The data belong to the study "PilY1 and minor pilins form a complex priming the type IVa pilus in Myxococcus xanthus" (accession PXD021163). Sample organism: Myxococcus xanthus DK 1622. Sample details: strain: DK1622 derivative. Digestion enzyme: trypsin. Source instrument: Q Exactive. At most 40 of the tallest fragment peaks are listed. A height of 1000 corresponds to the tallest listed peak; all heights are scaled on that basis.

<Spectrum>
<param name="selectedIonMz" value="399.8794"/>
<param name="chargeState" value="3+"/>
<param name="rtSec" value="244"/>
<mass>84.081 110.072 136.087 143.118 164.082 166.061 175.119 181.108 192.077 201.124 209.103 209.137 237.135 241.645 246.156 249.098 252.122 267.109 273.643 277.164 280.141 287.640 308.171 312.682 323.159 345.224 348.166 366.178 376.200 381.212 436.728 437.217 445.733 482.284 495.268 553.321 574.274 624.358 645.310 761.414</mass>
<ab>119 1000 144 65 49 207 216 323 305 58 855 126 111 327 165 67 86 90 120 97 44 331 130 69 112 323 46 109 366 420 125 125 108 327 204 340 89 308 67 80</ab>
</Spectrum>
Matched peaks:
- immonium H, 110.072
- b2, 209.103
- y7^2, 381.212
- y10^3, 376.200
- y5, 553.321
- b5^2, 287.640
- y4^2, 241.645
- y4, 482.284
- y3, 345.224
- a2, 181.108
- y6, 624.358
- y1, 175.119
- y9^2, 495.268
- y2, 246.156
- b3, 308.171
- y8-H2O^2, 436.728
- b4, 437.217
- b6^2, 323.159
- internal HV, 237.135
- internal HVE, 366.178
- y8^2, 445.733
- y5^2, 277.164
- internal EH, 267.109
- b5, 574.274
- y7, 761.414
- y6^2, 312.682
- b6, 645.310
- internal EH-H2O, 249.098
- internal HVE-H2O, 348.166
- internal HAA, 280.141
Assignment: AHVEHAAHVAR [confident]
Chemical formula: C51H80N20O14
Theoretical neutral mass: 1196.6163 Da
Explained intensity: 84%
Backbone bonds with an ion: 10 of 10
From protein: Cys/Met metabolism PLP-dependent enzyme (MXAN_1955, Q1DAY0)
Protein positions: 261-271
Order not fixed by the main ion series: none